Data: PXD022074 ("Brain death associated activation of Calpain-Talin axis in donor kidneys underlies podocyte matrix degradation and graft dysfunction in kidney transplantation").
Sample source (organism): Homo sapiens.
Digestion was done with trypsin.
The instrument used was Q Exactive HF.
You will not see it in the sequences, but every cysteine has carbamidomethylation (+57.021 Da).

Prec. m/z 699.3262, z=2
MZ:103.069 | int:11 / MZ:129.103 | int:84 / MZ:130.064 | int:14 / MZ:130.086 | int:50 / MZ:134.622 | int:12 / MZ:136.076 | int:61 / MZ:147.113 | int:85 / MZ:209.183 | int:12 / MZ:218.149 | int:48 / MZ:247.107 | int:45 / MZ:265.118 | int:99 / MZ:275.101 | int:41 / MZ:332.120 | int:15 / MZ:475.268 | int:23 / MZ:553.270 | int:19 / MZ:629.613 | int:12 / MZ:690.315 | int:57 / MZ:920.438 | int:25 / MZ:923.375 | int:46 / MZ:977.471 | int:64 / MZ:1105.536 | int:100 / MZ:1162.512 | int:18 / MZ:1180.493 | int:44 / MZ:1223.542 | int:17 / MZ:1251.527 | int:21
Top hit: EYGAGSSRDWAAK (90%)
Formula: C60H88N18O21
Calculated monoisotopic mass: 1396.6371 Da
Precursor mass error: +0.5 ppm
Matched intensity: 88%
From protein: Cytoplasmic aconitate hydratase (ACO1, P21399)
Residues: 773-785
Protein's organism: Homo sapiens
Measured neutral mass: 1396.638 Da
Annotated peaks:
ion	m/z
y1 +K	147.113
y2 +A	218.149
y4 +WA	475.268
y8	920.438
y9 +G	977.471
y11 +GA	1105.536
y11^2	553.270
b9	923.375
b11 +WA	1180.493
b12 +A	1251.527
y1-H2O	129.103
y1-NH3	130.086
b2-H2O	275.101
b3-H2O	332.120
a2	265.118
a12	1223.542
p-H2O^2	690.315
immonium Y	136.076